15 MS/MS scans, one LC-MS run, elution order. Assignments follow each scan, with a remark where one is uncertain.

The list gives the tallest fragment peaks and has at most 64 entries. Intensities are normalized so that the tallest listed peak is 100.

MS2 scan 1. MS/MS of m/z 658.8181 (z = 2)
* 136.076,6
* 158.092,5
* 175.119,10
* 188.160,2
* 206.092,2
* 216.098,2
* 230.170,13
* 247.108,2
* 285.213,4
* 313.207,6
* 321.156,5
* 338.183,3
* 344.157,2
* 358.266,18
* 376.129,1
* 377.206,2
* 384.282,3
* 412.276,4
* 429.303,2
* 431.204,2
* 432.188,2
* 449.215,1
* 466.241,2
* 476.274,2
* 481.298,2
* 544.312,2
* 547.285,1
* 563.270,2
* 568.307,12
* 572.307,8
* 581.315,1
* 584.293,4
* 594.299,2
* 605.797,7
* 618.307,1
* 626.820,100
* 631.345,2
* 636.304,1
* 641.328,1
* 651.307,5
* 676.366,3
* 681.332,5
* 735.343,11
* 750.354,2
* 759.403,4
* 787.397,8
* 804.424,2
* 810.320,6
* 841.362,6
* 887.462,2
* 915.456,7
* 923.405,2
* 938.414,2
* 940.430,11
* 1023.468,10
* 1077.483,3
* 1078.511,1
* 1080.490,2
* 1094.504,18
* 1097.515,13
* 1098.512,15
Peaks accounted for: 175.12 -> y1, 338.18 -> y2, 466.24 -> y3, 594.30 -> y4, 681.33 -> y5, 841.36 -> y6, 940.43 -> y7, 377.21 -> b1, 476.27 -> b2, 636.30 -> b3, 158.09 -> y1-NH3, 321.16 -> y2-NH3, 449.22 -> y3-NH3, 923.41 -> y7-NH3, 412.28 -> b2-CH4SO, 572.31 -> b3-CH4SO, 787.40 -> b5-CH4SO, 915.46 -> b6-CH4SO, 626.82 -> prec-CH4SO++, 136.08 -> imm. Y, 230.17 -> intact tag
Suggested sequence: (tmt)-M(ox)VC(cam)SQQYR (99%)
Observed mass: 1315.622 Da

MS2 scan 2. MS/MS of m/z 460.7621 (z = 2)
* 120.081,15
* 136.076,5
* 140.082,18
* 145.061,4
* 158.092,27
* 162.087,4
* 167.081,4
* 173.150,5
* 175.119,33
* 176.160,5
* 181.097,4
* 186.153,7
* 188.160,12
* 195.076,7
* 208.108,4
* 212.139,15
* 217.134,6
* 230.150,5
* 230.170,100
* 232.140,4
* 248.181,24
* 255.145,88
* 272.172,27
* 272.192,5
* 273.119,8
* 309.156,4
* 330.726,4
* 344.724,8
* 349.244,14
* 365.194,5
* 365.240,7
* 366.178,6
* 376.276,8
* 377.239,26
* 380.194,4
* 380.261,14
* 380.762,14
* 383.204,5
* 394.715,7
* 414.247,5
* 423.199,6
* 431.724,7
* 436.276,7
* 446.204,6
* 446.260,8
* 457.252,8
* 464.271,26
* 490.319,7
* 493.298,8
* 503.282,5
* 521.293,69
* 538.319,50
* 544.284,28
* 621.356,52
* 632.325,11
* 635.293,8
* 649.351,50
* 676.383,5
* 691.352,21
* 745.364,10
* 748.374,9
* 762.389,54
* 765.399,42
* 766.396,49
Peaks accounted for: nothing assigned
Suggested sequence: unknown
Observed mass: 919.510 Da

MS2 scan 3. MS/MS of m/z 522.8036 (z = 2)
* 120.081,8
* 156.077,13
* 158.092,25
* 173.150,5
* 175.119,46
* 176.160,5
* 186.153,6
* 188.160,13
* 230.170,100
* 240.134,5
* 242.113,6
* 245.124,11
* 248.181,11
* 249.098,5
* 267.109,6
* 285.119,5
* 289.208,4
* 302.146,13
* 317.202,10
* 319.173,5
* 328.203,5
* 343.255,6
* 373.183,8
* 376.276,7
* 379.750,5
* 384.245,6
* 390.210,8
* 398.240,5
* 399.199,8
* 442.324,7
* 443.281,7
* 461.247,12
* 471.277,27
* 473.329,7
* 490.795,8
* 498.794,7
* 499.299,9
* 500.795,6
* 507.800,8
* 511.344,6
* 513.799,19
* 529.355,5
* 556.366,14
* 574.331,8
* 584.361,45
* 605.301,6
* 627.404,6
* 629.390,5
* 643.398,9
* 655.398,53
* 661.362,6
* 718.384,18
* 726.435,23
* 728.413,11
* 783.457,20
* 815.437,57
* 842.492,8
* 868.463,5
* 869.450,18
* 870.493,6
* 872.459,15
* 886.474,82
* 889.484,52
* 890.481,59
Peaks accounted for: 175.12 -> y1, 319.17 -> y3, 390.21 -> y4, 461.25 -> y5, 574.33 -> y6, 661.36 -> y7, 718.38 -> y8, 384.25 -> b2, 471.28 -> b3, 584.36 -> b4, 655.40 -> b5, 726.44 -> b6, 783.46 -> b7, 870.49 -> b8, 158.09 -> y1-NH3, 245.12 -> y2-NH3, 302.15 -> y3-NH3, 373.18 -> y4-NH3, 443.28 -> a3, 556.37 -> a4, 627.40 -> a5, 842.49 -> a8, 513.80 -> prec-H2O++, 230.17 -> intact tag
Suggested sequence: (tmt)-PGSLAAGSR (90%)
Observed mass: 1043.593 Da

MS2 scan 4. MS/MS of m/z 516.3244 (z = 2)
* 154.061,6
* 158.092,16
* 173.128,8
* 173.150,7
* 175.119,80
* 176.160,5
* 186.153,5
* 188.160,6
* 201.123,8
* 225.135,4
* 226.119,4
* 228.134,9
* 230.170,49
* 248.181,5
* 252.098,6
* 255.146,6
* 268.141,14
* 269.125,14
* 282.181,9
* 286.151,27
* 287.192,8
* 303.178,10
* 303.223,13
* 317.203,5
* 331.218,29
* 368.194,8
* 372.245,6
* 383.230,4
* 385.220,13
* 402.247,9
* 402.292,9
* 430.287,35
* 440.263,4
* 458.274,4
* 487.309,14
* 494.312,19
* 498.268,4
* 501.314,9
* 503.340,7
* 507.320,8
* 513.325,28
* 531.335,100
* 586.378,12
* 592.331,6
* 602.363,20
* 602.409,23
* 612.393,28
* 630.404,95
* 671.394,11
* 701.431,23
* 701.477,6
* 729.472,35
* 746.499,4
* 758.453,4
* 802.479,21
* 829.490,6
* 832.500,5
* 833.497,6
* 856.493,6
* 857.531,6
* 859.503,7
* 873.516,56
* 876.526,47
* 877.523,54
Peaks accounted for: 175.12 -> y1, 303.18 -> y2, 402.25 -> y3, 501.31 -> y4, 602.36 -> y5, 701.43 -> y6, 331.22 -> b1, 430.29 -> b2, 531.34 -> b3, 630.40 -> b4, 729.47 -> b5, 857.53 -> b6, 158.09 -> y1-NH3, 286.15 -> y2-NH3, 385.22 -> y3-NH3, 513.33 -> b3-H2O, 612.39 -> b4-H2O, 303.22 -> a1, 402.29 -> a2, 503.34 -> a3, 602.41 -> a4, 701.48 -> a5, 507.32 -> prec-H2O++, 173.13 -> int. VT-CO, 201.12 -> int. VT, 228.13 -> int. VQ, 230.17 -> intact tag
Suggested sequence: (tmt)-TVTVVQR (99%)
Observed mass: 1030.634 Da

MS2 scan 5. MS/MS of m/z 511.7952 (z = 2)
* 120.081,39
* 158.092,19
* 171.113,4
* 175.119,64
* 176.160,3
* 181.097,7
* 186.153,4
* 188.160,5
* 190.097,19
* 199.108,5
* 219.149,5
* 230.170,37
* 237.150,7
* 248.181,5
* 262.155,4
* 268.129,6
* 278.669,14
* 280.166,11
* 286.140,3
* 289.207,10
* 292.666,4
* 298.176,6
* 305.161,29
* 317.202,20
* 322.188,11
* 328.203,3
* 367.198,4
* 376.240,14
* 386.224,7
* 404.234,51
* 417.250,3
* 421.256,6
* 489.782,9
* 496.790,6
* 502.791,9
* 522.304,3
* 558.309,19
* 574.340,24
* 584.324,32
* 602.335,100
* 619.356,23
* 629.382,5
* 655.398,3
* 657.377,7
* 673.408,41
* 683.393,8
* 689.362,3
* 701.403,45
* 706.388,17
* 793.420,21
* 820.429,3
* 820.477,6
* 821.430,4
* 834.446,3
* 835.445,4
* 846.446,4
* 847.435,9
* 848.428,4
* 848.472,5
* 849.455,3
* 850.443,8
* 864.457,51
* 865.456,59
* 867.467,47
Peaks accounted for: 175.12 -> y1, 322.19 -> y2, 421.26 -> y3, 522.30 -> y4, 619.36 -> y5, 706.39 -> y6, 317.20 -> b1, 404.23 -> b2, 602.34 -> b4, 701.40 -> b5, 848.47 -> b6, 158.09 -> y1-NH3, 305.16 -> y2-NH3, 689.36 -> y6-NH3, 386.22 -> b2-H2O, 584.32 -> b4-H2O, 683.39 -> b5-H2O, 289.21 -> a1, 376.24 -> a2, 574.34 -> a4, 673.41 -> a5, 820.48 -> a6, 502.79 -> prec-H2O++, 171.11 -> int. PT-CO, 181.10 -> int. PT-H2O, 199.11 -> int. PT, 268.13 -> int. SPT-H2O, 280.17 -> int. PTV-H2O, 286.14 -> int. SPT, 298.18 -> int. PTV, 120.08 -> imm. F, 230.17 -> intact tag
Suggested sequence: (tmt)-SSPTVFR (95%)
Observed mass: 1021.576 Da

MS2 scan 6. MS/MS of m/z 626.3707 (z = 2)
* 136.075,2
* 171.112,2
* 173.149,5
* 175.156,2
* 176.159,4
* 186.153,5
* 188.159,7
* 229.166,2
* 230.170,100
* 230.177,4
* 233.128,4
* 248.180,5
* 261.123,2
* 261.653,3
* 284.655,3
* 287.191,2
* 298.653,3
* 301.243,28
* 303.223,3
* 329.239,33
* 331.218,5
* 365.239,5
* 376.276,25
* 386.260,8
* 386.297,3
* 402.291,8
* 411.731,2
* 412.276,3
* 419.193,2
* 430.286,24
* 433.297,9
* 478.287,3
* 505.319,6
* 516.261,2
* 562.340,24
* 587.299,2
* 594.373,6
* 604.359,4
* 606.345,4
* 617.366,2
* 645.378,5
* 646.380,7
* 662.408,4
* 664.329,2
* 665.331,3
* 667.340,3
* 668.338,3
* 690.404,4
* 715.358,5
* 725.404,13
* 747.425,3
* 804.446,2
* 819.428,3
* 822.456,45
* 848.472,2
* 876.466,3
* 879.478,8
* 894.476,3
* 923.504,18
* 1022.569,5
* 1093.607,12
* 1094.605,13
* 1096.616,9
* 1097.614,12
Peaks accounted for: 376.28 -> y1, 505.32 -> y2, 562.34 -> y3, 725.40 -> y4, 822.46 -> y5, 411.73 -> y5++, 923.50 -> y6, 329.24 -> b1, 430.29 -> b2, 690.40 -> b4, 747.43 -> b5, 876.47 -> b6, 804.45 -> y5-H2O, 412.28 -> b2-H2O, 301.24 -> a1, 402.29 -> a2, 662.41 -> a4, 848.47 -> a6, 617.37 -> prec-H2O++, 233.13 -> int. PY-CO, 261.12 -> int. PY, 419.19 -> int. TPYG, 136.08 -> imm. Y, 230.17 -> intact tag
Suggested sequence: (tmt)-VTPYGEK(tmt) (99%)
Observed mass: 1250.727 Da

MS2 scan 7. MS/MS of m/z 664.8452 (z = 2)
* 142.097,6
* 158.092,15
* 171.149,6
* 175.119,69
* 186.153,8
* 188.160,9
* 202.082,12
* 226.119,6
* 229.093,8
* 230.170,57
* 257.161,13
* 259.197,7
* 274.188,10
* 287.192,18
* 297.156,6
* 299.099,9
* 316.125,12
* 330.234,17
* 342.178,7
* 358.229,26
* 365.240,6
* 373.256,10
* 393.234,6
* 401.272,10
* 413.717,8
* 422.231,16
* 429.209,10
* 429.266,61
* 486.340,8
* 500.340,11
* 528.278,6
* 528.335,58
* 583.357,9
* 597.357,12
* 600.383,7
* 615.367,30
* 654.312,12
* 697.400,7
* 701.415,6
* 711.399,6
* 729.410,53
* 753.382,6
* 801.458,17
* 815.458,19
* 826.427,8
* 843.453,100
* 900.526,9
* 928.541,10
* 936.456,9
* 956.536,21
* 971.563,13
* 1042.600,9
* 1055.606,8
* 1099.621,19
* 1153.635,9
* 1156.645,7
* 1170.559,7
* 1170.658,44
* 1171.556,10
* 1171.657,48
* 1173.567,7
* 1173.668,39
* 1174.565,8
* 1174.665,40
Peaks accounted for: 175.12 -> y1, 936.46 -> y9, 393.23 -> b1, 654.31 -> b3, 753.38 -> b4, 158.09 -> y1-NH3, 365.24 -> a1, 230.17 -> intact tag
Suggested sequence: (tmt)-YTC(cam)VSGSGLR (90%)
Observed mass: 1327.676 Da

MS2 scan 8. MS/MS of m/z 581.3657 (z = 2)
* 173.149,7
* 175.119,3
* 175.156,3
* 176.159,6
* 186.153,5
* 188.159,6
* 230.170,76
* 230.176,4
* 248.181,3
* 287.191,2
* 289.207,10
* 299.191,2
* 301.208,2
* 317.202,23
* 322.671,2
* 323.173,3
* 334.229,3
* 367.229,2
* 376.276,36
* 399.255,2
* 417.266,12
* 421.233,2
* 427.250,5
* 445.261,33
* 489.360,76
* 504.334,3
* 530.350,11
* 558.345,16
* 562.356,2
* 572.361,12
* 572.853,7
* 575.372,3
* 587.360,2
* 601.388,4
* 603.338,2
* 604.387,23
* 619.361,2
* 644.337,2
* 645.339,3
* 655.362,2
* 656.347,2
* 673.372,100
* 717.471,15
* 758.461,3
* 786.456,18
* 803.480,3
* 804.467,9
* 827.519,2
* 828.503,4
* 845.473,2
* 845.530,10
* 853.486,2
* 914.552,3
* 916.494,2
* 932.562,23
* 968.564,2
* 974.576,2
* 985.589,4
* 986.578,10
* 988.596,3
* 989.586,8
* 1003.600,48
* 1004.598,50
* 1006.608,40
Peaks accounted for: 376.28 -> y1, 489.36 -> y2, 604.39 -> y3, 717.47 -> y4, 845.53 -> y6, 317.20 -> b1, 445.26 -> b3, 558.35 -> b4, 673.37 -> b5, 786.46 -> b6, 587.36 -> y3-NH3, 827.52 -> y6-H2O, 828.50 -> y6-NH3, 427.25 -> b3-H2O, 655.36 -> b5-H2O, 289.21 -> a1, 417.27 -> a3, 530.35 -> a4, 758.46 -> a6, 572.36 -> prec-H2O++, 572.85 -> prec-NH3++, 230.17 -> intact tag
Suggested sequence: (tmt)-SGAIDIK(tmt) (30%) / something else (70%)
Observed mass: 1160.717 Da

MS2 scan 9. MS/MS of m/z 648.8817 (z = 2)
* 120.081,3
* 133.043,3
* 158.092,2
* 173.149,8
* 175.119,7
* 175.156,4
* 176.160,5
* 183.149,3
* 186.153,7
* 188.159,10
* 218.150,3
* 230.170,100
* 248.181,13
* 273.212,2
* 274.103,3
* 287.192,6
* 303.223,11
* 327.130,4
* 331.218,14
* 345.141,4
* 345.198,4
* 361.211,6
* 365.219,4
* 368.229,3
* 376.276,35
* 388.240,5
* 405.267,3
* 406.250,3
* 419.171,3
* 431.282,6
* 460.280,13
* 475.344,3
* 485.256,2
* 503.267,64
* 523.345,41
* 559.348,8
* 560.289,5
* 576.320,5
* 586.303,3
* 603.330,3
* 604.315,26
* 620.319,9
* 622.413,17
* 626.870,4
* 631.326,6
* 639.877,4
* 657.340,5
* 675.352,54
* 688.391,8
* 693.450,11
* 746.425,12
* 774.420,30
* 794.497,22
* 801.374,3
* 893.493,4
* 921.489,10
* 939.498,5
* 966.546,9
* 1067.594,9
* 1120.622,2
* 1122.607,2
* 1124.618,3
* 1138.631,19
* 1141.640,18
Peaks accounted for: 376.28 -> y1, 523.35 -> y2, 622.41 -> y3, 693.45 -> y4, 794.50 -> y5, 966.55 -> y7, 331.22 -> b1, 388.24 -> b2, 503.27 -> b3, 604.32 -> b4, 675.35 -> b5, 774.42 -> b6, 921.49 -> b7, 485.26 -> b3-H2O, 586.30 -> b4-H2O, 657.34 -> b5-H2O, 303.22 -> a1, 576.32 -> a4, 746.43 -> a6, 893.49 -> a7, 639.88 -> prec-H2O++, 274.10 -> int. GDT, 345.14 -> int. GDTA, 120.08 -> imm. F, 230.17 -> intact tag
Suggested sequence: (tmt)-TGDTAVFK(tmt) (99%)
Observed mass: 1295.749 Da

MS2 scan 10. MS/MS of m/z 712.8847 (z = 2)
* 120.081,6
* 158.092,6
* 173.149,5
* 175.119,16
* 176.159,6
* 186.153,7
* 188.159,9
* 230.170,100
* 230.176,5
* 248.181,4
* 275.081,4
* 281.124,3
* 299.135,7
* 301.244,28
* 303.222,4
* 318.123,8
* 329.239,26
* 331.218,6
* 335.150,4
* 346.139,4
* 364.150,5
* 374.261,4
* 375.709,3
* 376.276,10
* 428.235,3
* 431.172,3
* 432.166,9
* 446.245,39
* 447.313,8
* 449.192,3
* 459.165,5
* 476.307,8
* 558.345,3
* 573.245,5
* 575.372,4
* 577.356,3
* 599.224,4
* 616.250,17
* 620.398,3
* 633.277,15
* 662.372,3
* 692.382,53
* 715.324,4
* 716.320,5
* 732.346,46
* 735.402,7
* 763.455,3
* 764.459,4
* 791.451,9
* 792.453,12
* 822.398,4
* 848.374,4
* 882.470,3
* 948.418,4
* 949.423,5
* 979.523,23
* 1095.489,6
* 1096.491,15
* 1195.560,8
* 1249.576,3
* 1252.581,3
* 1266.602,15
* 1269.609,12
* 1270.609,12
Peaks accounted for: 376.28 -> y1, 447.31 -> y2, 575.37 -> y3, 735.40 -> y4, 882.47 -> y5, 979.52 -> y6, 331.22 -> b1, 446.25 -> b2, 558.35 -> y3-NH3, 428.24 -> b2-H2O, 303.22 -> a1, 120.08 -> imm. F, 230.17 -> intact tag
Suggested sequence: (tmt)-TDPFC(cam)QAK(tmt) (99%)
Observed mass: 1423.755 Da
Probable co-eluting peptide: (tmt)-VFTDVPSNC(cam)R (2+, m/z 712.36): 175.12 -> y1, 335.15 -> y2, 449.19 -> y3, 476.31 -> b2, 577.36 -> b3, 633.28 -> y5, 692.38 -> b4, 732.35 -> y6, 791.45 -> b5, 948.42 -> y8, 1095.49 -> y9

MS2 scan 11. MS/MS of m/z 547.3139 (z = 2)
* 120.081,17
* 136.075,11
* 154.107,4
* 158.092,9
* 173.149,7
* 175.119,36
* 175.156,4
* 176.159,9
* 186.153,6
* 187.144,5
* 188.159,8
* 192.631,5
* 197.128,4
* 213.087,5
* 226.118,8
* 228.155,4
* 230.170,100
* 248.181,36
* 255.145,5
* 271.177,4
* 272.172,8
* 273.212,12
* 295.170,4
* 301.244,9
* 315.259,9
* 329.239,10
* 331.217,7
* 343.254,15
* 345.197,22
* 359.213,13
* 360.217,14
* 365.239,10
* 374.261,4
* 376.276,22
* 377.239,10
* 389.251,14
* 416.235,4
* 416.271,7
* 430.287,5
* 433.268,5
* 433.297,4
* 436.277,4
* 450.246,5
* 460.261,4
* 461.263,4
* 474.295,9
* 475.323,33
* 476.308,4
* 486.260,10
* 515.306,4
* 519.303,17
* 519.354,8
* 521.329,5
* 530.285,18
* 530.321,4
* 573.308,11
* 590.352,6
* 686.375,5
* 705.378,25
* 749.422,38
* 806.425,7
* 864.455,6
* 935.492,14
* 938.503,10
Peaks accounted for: 175.12 -> y1, 389.25 -> y3, 377.24 -> b1, 476.31 -> b2, 590.35 -> b3, 705.38 -> b4, 806.43 -> b5, 158.09 -> y1-NH3, 271.18 -> y2-NH3, 120.08 -> imm. F, 230.17 -> intact tag
Suggested sequence: (tmt)-FVNDTLR (70%) / something else (30%)
Observed mass: 1092.613 Da

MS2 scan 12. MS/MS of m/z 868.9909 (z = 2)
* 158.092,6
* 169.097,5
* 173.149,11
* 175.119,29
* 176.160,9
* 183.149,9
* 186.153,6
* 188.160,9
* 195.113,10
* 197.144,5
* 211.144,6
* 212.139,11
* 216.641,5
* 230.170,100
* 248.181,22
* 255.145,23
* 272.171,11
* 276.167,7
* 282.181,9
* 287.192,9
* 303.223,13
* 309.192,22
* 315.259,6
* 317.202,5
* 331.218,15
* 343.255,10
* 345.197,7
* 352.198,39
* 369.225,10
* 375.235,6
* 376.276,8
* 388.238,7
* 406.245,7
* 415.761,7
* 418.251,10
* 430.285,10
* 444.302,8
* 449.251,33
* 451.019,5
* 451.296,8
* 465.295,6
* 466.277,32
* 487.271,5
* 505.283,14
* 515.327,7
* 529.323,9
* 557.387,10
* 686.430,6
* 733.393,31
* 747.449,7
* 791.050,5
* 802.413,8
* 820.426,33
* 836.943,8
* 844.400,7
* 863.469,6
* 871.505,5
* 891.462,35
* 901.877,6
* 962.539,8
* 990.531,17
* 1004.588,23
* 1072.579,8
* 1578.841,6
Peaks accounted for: 175.12 -> y1, 272.17 -> y2, 369.23 -> y3, 466.28 -> y4, 747.45 -> y7, 1004.59 -> y10, 331.22 -> b1, 418.25 -> b2, 505.28 -> b3, 733.39 -> b5, 820.43 -> b6, 891.46 -> b7, 990.53 -> b8, 158.09 -> y1-NH3, 255.15 -> y2-NH3, 352.20 -> y3-NH3, 449.25 -> y4-NH3, 487.27 -> b3-H2O, 802.41 -> b6-H2O, 303.22 -> a1, 863.47 -> a7, 962.54 -> a8, 169.10 -> int. AP, 183.15 -> int. PI-CO, 195.11 -> int. PP, 211.14 -> int. PI, 282.18 -> int. PIA, 230.17 -> intact tag
Suggested sequence: (tmt)-TSSLDSAVPIAPPPR (99%)
Observed mass: 1735.967 Da

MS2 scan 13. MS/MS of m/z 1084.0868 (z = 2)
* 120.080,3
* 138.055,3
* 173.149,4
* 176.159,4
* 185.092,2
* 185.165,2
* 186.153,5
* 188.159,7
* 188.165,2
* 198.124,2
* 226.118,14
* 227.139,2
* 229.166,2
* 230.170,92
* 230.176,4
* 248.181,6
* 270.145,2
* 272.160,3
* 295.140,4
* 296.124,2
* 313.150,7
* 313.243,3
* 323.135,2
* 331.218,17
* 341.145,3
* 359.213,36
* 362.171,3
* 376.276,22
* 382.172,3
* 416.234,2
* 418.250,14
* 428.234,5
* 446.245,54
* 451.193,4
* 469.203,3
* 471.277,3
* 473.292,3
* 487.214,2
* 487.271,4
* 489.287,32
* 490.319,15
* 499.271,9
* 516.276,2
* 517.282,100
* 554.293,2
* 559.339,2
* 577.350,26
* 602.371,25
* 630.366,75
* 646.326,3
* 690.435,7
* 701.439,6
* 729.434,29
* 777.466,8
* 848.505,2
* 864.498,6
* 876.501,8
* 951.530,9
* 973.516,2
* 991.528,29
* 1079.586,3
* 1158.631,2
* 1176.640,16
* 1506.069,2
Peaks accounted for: 376.28 -> y1, 490.32 -> y2, 577.35 -> y3, 690.44 -> y4, 777.47 -> y5, 864.50 -> y6, 951.53 -> y7, 1079.59 -> y8, 1176.64 -> y9, 359.21 -> b1, 446.25 -> b2, 517.28 -> b3, 630.37 -> b4, 729.43 -> b5, 876.50 -> b6, 991.53 -> b7, 473.29 -> y2-NH3, 559.34 -> y3-H2O, 1158.63 -> y9-H2O, 428.23 -> b2-H2O, 499.27 -> b3-H2O, 973.52 -> b7-H2O, 331.22 -> a1, 418.25 -> a2, 489.29 -> a3, 602.37 -> a4, 701.44 -> a5, 848.51 -> a6, 198.12 -> int. PQ-CO, 226.12 -> int. PQ, 272.16 -> int. SAL, 295.14 -> int. PQS-H2O, 313.15 -> int. PQS, 341.15 -> int. DPQ, 362.17 -> int. VFD, 487.21 -> int. PQSSS, 120.08 -> imm. F, 230.17 -> intact tag
Suggested sequence: (tmt)-ESALVFDPQSSSISNK(tmt) (99%)
Observed mass: 2166.159 Da

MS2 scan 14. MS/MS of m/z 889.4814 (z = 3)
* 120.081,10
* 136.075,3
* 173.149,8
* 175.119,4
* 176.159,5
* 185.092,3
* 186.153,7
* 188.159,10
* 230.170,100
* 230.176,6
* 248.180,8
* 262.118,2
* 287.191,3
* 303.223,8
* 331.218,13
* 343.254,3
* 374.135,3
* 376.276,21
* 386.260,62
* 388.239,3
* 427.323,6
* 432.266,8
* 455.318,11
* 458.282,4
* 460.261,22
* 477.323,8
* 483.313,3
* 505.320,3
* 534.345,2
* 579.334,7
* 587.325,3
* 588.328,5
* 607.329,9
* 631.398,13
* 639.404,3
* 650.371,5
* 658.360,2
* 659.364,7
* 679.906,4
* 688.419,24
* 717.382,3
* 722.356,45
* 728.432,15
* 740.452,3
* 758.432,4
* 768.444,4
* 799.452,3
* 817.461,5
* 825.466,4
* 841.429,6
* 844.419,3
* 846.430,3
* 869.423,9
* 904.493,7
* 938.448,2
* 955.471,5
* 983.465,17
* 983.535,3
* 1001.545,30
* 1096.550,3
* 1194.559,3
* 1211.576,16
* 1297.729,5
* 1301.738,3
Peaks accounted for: 376.28 -> y1, 477.32 -> y2, 534.35 -> y3, 631.40 -> y4, 688.42 -> y5, 817.46 -> y6, 904.49 -> y7, 1001.55 -> y8, 679.91 -> y9++, 728.43 -> y10++, 331.22 -> b1, 460.26 -> b2, 607.33 -> b3, 722.36 -> b4, 869.42 -> b5, 983.47 -> b6, 1096.55 -> b7, 1211.58 -> b8, 799.45 -> y6-H2O, 983.54 -> y8-H2O, 1194.56 -> b8-NH3, 303.22 -> a1, 432.27 -> a2, 579.33 -> a3, 841.43 -> a5, 955.47 -> a6, 185.09 -> int. PS, 262.12 -> int. FN, 427.32 -> int. PK(tmt)-CO, 455.32 -> int. PK(tmt), 639.40 -> int. PK(tmt)PS, 768.44 -> int. PK(tmt)PSE, 825.47 -> int. PK(tmt)PSEG, 120.08 -> imm. F, 230.17 -> intact tag
Suggested sequence: (tmt)-TEFDFNIDPK(tmt)PSEGPGTK(tmt) (99%)
Observed mass: 2665.422 Da

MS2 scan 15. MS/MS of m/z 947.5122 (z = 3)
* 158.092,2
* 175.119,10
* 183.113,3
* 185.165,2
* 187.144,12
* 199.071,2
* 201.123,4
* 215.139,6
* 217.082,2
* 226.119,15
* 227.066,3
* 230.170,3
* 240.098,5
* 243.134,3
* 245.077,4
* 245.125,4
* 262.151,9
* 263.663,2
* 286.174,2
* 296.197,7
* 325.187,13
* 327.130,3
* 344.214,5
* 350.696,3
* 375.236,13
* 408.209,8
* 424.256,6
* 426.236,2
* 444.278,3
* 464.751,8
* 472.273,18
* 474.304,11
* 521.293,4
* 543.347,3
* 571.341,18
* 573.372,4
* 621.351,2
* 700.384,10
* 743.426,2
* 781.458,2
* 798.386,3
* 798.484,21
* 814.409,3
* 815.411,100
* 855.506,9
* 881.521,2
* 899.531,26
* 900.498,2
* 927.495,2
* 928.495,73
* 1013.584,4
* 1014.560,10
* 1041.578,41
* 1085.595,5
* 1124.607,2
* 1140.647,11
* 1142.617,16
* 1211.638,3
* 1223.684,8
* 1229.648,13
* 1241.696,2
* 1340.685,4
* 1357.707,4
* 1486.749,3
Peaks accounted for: 175.12 -> y1, 262.15 -> y2, 375.24 -> y3, 474.30 -> y4, 573.37 -> y5, 798.48 -> y7, 899.53 -> y8, 1014.56 -> y9, 1085.60 -> y10, 1142.62 -> y11, 1229.65 -> y12, 1357.71 -> y13, 1486.75 -> y14, 344.21 -> b1, 472.27 -> b2, 571.34 -> b3, 700.38 -> b4, 815.41 -> b5, 928.50 -> b6, 1041.58 -> b7, 1140.65 -> b8, 1241.70 -> b9, 158.09 -> y1-NH3, 245.13 -> y2-NH3, 781.46 -> y7-NH3, 881.52 -> y8-H2O, 1124.61 -> y11-H2O, 1211.64 -> y12-H2O, 1340.69 -> y13-NH3, 798.39 -> b5-NH3, 1223.68 -> b9-H2O, 444.28 -> a2, 543.35 -> a3, 900.50 -> a6, 1013.58 -> a7, 183.11 -> int. VT-H2O, 187.14 -> int. TL-CO, 199.07 -> int. DT-H2O, 201.12 -> int. VT, 215.14 -> int. TL, 217.08 -> int. DT, 226.12 -> int. PQ, 227.07 -> int. ED-H2O, 243.13 -> int. LE, 245.08 -> int. ED, 325.19 -> int. PQV, 424.26 -> int. PQVV, 426.24 -> int. TPQV, 230.17 -> intact tag
Suggested sequence: (tmt)-NQVEDLLVTLEQSGADTPQVVLSR (99%)
Observed mass: 2839.515 Da

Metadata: Sample: Rattus norvegicus. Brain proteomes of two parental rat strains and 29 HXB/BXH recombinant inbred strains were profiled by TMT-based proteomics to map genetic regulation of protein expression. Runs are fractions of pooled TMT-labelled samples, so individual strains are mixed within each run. The sample: material: whole brain. Protease used: trypsin. The spectra come from Orbitrap Fusion, and fragmentation was by HCD.